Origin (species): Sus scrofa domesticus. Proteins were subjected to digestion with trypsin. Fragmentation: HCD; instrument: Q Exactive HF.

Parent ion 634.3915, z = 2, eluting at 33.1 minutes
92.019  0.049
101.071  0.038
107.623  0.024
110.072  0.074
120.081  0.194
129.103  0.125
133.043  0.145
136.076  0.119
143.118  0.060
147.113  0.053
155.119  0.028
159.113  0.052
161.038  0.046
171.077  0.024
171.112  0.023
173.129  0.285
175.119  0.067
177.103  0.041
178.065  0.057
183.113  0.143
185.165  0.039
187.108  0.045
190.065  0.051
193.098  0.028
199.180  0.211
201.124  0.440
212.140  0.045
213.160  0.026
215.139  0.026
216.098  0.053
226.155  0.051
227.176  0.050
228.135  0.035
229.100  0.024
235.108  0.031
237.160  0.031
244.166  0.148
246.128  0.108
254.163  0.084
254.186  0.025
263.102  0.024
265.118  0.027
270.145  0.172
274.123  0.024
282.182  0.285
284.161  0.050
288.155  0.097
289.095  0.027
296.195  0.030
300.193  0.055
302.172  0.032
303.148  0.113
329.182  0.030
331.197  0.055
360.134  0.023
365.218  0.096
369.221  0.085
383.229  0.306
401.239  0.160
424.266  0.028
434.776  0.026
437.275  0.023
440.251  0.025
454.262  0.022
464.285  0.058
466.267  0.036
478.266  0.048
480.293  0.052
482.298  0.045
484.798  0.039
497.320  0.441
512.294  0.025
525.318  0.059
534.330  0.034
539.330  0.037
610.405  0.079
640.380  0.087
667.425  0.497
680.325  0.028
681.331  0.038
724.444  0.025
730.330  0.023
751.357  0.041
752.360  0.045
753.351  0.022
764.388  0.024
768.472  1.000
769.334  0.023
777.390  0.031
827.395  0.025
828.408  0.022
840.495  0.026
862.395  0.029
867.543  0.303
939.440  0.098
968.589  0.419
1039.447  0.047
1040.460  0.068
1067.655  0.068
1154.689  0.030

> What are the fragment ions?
{"y1": 147.113, "y2": 244.166, "y4": 497.320, "y5": 610.405, "y6": 667.425, "y7": 768.472, "y8": 867.543, "y9": 968.589, "y9^2": 484.798, "y10": 1067.655, "y10^2": 534.330, "y11": 1154.689, "b2": 201.124, "b3": 300.193, "b4": 401.239, "y1-18": 129.103, "y2-18": 226.155, "y4-17": 480.293, "b2-18": 183.113, "b3-18": 282.182, "b4-18": 383.229, "b5-18": 482.298, "a2": 173.129, "internal GI-28": 143.118, "internal SV-28": 159.113, "internal GI": 171.112, "internal SV": 187.108, "internal PR": 254.163, "internal SVT-18": 270.145, "internal TVT-18": 284.161, "internal SVT": 288.155, "internal TVT": 302.172, "internal GIPR": 424.266}

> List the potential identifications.
LSVTVTGIPRPK
How sure: confident

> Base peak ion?
The m/z 768.472 peak is y7, meaning the last 7 residues (TGIPRPK), charge 1+.

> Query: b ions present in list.
b2, b3 and b4.

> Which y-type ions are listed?
y1, y2, y4, y5, y6, y7, y8, y9, y10 and y11.

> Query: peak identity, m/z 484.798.
You are looking at y9^2 at m/z 484.798, which corresponds to the last 9 residues (TVTGIPRPK), charge 2+.